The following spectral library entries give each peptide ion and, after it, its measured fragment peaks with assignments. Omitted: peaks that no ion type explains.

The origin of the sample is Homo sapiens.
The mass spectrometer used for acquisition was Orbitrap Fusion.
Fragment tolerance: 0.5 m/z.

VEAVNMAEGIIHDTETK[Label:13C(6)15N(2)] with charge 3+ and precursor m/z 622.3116
```
155.13:13 y1
201.09:100 a2
229.09:88 b2
256.15:24 y2
300.14:60 b3
367.19:9 y3-H2O
369.66:13 y6++
426.41:9 y7++
483.20:12 y8++
486.25:20 y4
511.27:9 y9++
601.31:16 y5
611.51:18 y11++
720.30:8 y6-H2O
733.97:8 y13++
738.35:66 y6
739.35:24 y6 13C
851.41:37 y7
852.40:13 y7 13C
1021.49:34 y9
1022.53:23 y9 13C
1132.51:10 y10-H2O
1150.48:25 y10
1151.50:18 y10 13C
1221.55:34 y11
1222.52:22 y11 13C
1352.59:8 y12
```
Probability correct: 99%